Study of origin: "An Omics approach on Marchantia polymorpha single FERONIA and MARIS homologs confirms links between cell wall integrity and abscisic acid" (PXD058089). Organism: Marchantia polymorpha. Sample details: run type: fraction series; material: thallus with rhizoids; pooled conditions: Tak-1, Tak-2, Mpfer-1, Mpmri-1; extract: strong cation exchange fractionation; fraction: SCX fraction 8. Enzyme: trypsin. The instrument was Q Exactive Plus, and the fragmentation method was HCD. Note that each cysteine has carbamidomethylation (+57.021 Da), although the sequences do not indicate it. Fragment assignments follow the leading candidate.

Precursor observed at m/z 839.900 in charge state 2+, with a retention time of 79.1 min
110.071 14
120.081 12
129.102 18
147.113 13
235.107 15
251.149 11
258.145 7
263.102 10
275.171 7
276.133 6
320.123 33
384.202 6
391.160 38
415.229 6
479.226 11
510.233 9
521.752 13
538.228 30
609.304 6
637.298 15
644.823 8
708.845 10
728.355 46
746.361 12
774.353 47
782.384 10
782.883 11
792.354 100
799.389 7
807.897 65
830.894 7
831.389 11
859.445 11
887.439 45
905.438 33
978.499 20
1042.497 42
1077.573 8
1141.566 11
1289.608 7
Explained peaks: y1 (147.113), y2 (275.171), y4 (479.226), y7 (792.354), y8 (905.438), y9 (1042.497), y9++ (521.752), y10 (1141.566), y11++ (644.823), y13++ (708.845), y14++ (782.384), b2 (263.102), b3 (320.123), b4 (391.160), b5 (538.228), b6 (637.298), b7 (774.353), b8 (887.439), y1-H2O (129.102), y2-NH3 (258.145), y4-CH4SO (415.229), y7-CH4SO (728.355), y9-CH4SO (978.499), y10-CH4SO (1077.573), a2 (235.107), a5 (510.233), a6 (609.304), a7 (746.361), a8 (859.445), p-CH4SO++ (807.897), p-H2O++ (830.894), p-NH3++ (831.389), int HL (251.149), int FGA (276.133), int FVH (384.202), imm H (110.071), imm F (120.081), y14++ isotope (782.883)
Peptide: DFGAFVHLPSEGM[Oxidation]QK (very strong)
Mods: oxidation on M13 | Share of listed intensity explained: 98% | Neutral mass: 1677.785 Da